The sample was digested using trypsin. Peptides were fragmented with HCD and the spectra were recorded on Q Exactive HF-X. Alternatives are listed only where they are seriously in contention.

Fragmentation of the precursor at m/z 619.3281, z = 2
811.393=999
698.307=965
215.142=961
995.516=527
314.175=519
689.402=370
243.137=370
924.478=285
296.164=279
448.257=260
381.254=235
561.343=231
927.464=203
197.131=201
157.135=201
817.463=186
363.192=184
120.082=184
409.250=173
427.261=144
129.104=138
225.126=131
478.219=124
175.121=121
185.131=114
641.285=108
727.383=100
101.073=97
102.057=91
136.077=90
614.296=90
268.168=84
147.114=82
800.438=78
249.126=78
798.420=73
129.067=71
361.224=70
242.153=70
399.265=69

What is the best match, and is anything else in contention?
EIAIIGYDSEK (prob. 0.99)

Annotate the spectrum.
147.114  y1
363.192  y3
478.219  y4
641.285  y5
698.307  y6
811.393  y7
924.478  y8
995.516  y9
243.137  b2
314.175  b3
427.261  b4
129.104  y1-H2O
225.126  b2-H2O
296.164  b3-H2O
409.250  b4-H2O
102.057  a1
215.142  a2
399.265  a4
157.135  IA-CO internal
185.131  IA internal
136.077  imm Y
Probably co-isolated: KNNEQLAELQQLSSVR [z=3] - y1 175.121, y3 361.224, y4 448.257, y5 561.343, b5 614.296, y6 689.402, b6 727.383, b7 798.420, y7 817.463, b8 927.464